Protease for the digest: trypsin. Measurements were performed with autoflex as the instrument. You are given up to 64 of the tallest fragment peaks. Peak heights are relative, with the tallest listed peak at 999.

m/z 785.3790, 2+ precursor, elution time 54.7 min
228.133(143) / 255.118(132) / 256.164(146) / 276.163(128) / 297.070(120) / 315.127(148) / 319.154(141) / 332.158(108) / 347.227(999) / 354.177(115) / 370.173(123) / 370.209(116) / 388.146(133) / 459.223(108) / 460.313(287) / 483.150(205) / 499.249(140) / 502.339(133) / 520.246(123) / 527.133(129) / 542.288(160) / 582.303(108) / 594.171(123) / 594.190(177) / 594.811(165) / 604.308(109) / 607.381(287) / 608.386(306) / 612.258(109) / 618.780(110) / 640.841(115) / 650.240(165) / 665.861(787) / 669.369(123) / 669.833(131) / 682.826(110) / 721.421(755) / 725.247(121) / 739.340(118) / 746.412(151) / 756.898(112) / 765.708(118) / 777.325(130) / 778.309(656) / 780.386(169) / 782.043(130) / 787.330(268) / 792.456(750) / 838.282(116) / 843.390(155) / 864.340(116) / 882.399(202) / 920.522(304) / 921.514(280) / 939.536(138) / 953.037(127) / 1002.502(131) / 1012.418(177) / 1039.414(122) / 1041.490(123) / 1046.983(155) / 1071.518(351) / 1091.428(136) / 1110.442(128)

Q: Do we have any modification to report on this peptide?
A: Yes, trioxidation on C6.

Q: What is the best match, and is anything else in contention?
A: AIANEC(triox)QANFISIK [0.90]

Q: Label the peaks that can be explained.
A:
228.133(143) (unknown) / 255.118(132) (unknown) / 256.164(146) (b3) / 276.163(128) (unknown) / 297.070(120) (unknown) / 315.127(148) (ANE internal) / 319.154(141) (unknown) / 332.158(108) (unknown) / 347.227(999) (y3) / 354.177(115) (unknown) / 370.173(123) (unknown) / 370.209(116) (b4) / 388.146(133) (unknown) / 459.223(108) (unknown) / 460.313(287) (y4) / 483.150(205) (unknown) / 499.249(140) (b5) / 502.339(133) (unknown) / 520.246(123) (unknown) / 527.133(129) (unknown) / 542.288(160) (unknown) / 582.303(108) (unknown) / 594.171(123) (unknown) / 594.190(177) (unknown) / 594.811(165) (unknown) / 604.308(109) (unknown) / 607.381(287) (y5) / 608.386(306) (unknown) / 612.258(109) (unknown) / 618.780(110) (unknown) / 640.841(115) (unknown) / 650.240(165) (b6) / 665.861(787) (unknown) / 669.369(123) (unknown) / 669.833(131) (unknown) / 682.826(110) (unknown) / 721.421(755) (y6) / 725.247(121) (unknown) / 739.340(118) (unknown) / 746.412(151) (unknown) / 756.898(112) (unknown) / 765.708(118) (unknown) / 777.325(130) (unknown) / 778.309(656) (b7) / 780.386(169) (unknown) / 782.043(130) (unknown) / 787.330(268) (unknown) / 792.456(750) (y7) / 838.282(116) (unknown) / 843.390(155) (unknown) / 864.340(116) (unknown) / 882.399(202) (unknown) / 920.522(304) (y8) / 921.514(280) (unknown) / 939.536(138) (unknown) / 953.037(127) (unknown) / 1002.502(131) (unknown) / 1012.418(177) (unknown) / 1039.414(122) (unknown) / 1041.490(123) (unknown) / 1046.983(155) (unknown) / 1071.518(351) (y9) / 1091.428(136) (unknown) / 1110.442(128) (b10)